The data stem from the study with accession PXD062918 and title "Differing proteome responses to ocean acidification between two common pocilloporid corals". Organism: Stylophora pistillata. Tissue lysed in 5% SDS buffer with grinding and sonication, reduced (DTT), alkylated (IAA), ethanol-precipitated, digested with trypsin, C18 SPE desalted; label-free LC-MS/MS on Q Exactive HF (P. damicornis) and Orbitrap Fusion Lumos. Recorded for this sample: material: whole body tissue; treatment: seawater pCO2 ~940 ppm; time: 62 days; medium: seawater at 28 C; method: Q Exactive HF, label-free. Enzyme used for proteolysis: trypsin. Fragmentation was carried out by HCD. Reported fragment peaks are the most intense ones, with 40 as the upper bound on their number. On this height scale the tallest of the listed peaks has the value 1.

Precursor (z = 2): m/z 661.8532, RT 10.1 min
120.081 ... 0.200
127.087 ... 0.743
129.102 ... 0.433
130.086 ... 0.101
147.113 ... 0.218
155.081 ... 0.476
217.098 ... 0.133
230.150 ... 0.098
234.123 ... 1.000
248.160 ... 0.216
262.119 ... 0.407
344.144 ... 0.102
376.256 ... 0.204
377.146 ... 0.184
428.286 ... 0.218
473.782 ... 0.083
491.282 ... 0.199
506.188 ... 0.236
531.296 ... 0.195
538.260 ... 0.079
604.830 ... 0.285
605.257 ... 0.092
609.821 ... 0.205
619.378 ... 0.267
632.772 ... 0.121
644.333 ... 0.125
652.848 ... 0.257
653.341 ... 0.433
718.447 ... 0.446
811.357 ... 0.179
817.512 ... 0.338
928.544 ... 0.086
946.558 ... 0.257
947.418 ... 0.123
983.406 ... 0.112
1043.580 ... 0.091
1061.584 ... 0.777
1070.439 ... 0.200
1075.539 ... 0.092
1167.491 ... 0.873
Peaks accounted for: a(2) = 234.123; y(9) = 1061.584; y(6) = 718.447; p-17(2+) = 653.341; y(1)-18 = 129.102; b(2) = 262.119; y(7) = 817.512; y(10)(2+) = 604.830; y(5) = 619.378; p-18(2+) = 652.848; y(8) = 946.558; b(4) = 506.188; y(1) = 147.113; y(2) = 248.160; y(3) = 376.256; immonium F = 120.081; y(4) = 491.282; y(9)(2+) = 531.296; b(3) = 377.146; internal DEV = 344.144; y(1)-17 = 130.086; y(2)-18 = 230.150; b(9) = 1075.539; b(5) = 605.257; y(9)-18 = 1043.580; y(8)-18 = 928.544; y(8)(2+) = 473.782
Shortlist:
1. NFDEVVKDKTK [0.99]
Precursor mass error: +3.1 ppm | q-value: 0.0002 | Protein: Protein disulfide-isomerase (pdi-2, A0A2B4RVE6) | Position in protein: 373-383 | Protein's organism: Stylophora pistillata | Observed mass: 1321.692 Da